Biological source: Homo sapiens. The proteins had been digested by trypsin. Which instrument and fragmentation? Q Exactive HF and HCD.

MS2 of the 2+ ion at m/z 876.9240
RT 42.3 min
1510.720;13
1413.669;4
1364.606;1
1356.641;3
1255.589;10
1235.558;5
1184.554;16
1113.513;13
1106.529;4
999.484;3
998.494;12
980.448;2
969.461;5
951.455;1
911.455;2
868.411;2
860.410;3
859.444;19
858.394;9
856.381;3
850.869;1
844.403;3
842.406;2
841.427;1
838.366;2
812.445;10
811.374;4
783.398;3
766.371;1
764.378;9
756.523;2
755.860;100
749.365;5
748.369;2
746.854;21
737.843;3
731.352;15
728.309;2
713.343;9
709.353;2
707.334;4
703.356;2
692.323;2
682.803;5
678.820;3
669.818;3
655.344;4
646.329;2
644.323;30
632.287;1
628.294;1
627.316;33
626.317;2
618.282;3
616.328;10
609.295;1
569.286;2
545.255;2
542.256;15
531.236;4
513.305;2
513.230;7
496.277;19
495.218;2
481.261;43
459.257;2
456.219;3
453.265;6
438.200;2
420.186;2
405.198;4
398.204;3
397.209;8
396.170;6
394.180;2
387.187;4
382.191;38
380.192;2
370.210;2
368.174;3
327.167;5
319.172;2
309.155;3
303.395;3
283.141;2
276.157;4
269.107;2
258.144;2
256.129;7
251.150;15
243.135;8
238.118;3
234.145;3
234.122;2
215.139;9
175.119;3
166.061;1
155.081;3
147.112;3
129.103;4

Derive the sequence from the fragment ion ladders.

Precursor (2+) at m/z 876.9240: neutral mass 1751.833 Da.

y ions read from the C-terminal end; the starting point is water plus a proton (19.018):
y1 147.112: +128.094 = K
y2 276.157: +129.045 = E
y3 405.198: +129.041 = E
y4 542.256: +137.058 = H
y5 655.344: +113.088 = L/I
y6 783.398: +128.054 = Q
y7 911.455: +128.057 = Q
y8 998.494: +87.039 = S
y9 1113.513: +115.019 = D
y10 1184.554: +71.041 = A
y11 1255.589: +71.035 = A
y12 1356.641: +101.052 = T
y13 1413.669: +57.028 = G
y14 1510.720: +97.051 = P
Taking the last y ion from MH+ leaves 242.12 = possibly E + L/I, or K + N, or N + Q

b series, read from the N-terminus, beginning at a proton (1.007):
b2 243.135: +242.128 = possibly E + L/I, or K + N
b4 397.209: +154.074 = possibly G + P
b6 569.286: +172.077 = possibly A + T

From these steps alone: [gap 242.128]PGTAADSQQLHEEK. L is written for L/I.

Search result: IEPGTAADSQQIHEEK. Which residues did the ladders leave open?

- IE: calculated 242.127, observed 242.128
Peptide mass: 1751.833 Da (calculated).

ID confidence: 0.99
Interpreted peaks: 147.112: y1; 276.157: y2; 405.198: y3; 542.256: y4; 655.344: y5; 783.398: y6; 911.455: y7; 998.494: y8; 1113.513: y9; 1184.554: y10; 1255.589: y11; 628.294: y11(2+); 1356.641: y12; 678.820: y12(2+); 1413.669: y13; 707.334: y13(2+); 1510.720: y14; 755.860: y14(2+); 243.135: b2; 397.209: b4; 569.286: b6; 842.406: b9; 129.103: y1-18; 258.144: y2-18; 387.187: y3-18; 766.371: y6-17; 669.818: y12-18(2+); 746.854: y14-18(2+); 811.374: y15-18(2+); 215.139: a2; 868.411: prec-17(2+); 155.081: internal PG; 238.118: internal PGT-18; 251.150: internal IH; 256.129: internal PGT; 327.167: internal PGTA; 370.210: internal QQI; 380.192: internal IHE; 398.204: internal PGTAA; 513.230: internal PGTAAD